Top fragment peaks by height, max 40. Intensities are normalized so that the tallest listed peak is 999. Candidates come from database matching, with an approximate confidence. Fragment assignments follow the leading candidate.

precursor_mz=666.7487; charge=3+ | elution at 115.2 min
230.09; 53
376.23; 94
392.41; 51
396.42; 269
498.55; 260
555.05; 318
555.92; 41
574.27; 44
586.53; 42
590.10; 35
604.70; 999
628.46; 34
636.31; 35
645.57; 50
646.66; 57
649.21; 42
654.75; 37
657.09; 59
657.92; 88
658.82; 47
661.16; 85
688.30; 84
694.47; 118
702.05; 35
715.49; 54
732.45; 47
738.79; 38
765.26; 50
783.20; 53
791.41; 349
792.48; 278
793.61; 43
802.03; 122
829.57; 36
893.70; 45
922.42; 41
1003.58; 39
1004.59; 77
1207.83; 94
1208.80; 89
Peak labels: 604.70 b7²⁺; 791.41 y5; 555.05 b6²⁺; 396.42 y5²⁺; 498.55 b5²⁺; 694.47 y4; 376.23 y1; 1207.83 b7; 1208.80 b7+i; 657.92 y10²⁺; 392.41 b3²⁺; 1003.58 y7
Ranked matches:
- (+229.16)-K(+229.16)PVPDLVPGNFK(+229.16) (0.99)
Formula: C86[13C]12H159N18[15N]3O22 | Theoretical neutral mass: 1997.2282 Da | Mass error: -2.0 ppm | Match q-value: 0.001 | Organism: Homo sapiens | Observed mass: 1997.224 Da | Stretches of unproven order: K1-P2, P4-D5, G9-F11

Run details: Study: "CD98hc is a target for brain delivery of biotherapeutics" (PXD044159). In terms of species, the sample is from Homo sapiens. Cleaved with trypsin. The instrument was Orbitrap Fusion, and the fragmentation method was CID. Fragment m/z values are accurate only to about 0.5.